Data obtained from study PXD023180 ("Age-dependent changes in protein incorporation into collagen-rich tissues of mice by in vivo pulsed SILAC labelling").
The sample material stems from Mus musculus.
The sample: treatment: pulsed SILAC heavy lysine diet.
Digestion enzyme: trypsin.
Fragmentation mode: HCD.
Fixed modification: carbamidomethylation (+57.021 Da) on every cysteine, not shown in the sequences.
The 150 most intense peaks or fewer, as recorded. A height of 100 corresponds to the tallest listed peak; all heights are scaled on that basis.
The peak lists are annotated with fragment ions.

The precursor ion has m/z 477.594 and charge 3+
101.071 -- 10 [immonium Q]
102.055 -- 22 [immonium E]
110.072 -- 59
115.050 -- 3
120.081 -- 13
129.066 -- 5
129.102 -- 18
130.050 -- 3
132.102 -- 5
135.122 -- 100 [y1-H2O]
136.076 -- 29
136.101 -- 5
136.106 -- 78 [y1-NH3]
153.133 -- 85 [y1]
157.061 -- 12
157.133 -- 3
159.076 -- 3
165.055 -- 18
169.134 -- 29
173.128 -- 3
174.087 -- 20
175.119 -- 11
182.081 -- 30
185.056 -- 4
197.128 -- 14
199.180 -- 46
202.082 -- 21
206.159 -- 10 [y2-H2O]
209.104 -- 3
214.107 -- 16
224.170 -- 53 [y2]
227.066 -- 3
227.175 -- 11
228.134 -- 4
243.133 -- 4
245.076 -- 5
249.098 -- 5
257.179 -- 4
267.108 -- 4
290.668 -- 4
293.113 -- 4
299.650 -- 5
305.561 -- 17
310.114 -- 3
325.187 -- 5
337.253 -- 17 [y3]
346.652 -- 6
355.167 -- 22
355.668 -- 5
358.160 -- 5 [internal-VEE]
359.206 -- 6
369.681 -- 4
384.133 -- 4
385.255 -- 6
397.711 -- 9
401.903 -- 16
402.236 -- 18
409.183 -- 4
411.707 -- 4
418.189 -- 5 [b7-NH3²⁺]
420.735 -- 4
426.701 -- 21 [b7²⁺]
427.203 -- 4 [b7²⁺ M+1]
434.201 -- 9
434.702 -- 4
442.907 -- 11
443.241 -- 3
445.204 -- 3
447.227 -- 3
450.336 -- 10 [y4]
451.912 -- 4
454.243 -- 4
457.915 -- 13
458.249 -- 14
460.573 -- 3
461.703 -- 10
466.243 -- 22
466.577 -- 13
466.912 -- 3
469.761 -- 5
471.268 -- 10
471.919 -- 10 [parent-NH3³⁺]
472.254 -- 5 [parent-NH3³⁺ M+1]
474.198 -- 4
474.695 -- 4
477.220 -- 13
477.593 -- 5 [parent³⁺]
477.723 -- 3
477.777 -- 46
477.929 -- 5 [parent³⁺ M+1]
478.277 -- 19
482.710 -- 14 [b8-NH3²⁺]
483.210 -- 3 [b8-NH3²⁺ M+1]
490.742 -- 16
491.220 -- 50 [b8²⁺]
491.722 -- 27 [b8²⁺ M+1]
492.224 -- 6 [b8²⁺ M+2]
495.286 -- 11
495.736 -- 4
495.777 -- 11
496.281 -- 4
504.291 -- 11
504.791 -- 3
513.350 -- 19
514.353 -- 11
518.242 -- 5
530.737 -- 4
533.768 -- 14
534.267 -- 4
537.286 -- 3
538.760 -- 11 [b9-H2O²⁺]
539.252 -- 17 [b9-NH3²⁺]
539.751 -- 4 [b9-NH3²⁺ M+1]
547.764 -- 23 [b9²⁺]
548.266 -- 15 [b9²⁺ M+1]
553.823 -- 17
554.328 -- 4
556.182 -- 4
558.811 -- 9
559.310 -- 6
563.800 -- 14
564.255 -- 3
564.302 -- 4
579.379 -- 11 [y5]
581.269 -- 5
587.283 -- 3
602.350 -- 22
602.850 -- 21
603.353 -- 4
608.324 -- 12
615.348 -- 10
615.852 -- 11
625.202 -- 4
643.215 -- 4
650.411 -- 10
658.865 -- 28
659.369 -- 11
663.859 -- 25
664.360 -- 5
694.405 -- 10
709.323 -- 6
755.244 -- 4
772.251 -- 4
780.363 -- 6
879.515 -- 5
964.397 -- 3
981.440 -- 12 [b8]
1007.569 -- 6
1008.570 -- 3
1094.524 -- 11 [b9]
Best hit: M(ox)EGQR(+6)VEELLAK(+6)
Match probability: 0.65
Other contenders: other, probability 0.35